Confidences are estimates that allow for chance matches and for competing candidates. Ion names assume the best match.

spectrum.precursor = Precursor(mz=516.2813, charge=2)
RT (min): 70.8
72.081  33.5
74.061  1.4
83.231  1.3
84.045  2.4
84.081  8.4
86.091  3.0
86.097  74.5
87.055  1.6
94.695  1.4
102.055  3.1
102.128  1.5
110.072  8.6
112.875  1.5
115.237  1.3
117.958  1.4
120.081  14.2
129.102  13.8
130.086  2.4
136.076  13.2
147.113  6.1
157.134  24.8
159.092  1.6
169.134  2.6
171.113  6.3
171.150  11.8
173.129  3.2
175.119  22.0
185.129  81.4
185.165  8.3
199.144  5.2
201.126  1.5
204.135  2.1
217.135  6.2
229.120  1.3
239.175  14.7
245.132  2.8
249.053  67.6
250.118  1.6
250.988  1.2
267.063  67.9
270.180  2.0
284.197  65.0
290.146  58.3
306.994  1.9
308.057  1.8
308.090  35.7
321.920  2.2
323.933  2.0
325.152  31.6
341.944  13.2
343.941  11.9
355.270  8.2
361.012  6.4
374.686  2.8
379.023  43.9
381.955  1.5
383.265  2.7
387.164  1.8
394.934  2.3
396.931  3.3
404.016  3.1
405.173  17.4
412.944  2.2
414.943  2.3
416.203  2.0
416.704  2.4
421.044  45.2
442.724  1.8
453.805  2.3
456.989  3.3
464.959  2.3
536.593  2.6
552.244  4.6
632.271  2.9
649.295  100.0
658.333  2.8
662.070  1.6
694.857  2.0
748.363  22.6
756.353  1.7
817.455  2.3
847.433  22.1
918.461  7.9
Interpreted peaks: 649.295 is y5+ | 185.129 is b2+ | 86.097 is L/I immonium | 284.197 is b3+ | 290.146 is y2+ | 72.081 is V immonium | 325.152 is y5++ | 157.134 is a2+ | 748.363 is y6+ | 847.433 is y7+ | 175.119 is y1+ | 405.173 is y3+ | 120.081 is F immonium | 171.150 is int. VV-CO | 355.270 is a4+ | 918.461 is y8+ | 171.113 is int. AV | 199.144 is int. VV | 552.244 is y4+ | 632.271 is y5-NH3+ | 374.686 is y6++ | 383.265 is b4+ | 270.180 is int. AVV | 387.164 is y3-H2O+
Plausible peptides:
1) IAVVPFN(+0.98)DR (confident, 99%)
Mods: deamidation on N7 | Precursor mass error: +3.2 ppm | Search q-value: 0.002 | Protein match: Putative salivary protein (8037993, Q4PN05) | Location: 135-143 | Taxon: Ixodes scapularis | Precursor neutral mass: 1030.548 Da | Order not shown by the fragments: none

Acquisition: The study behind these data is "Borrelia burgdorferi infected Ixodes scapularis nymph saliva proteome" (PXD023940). Recorded for this sample: organism: Ixodes scapularis; material: saliva. Peptides were generated by digestion with trypsin. Spectra from Q Exactive.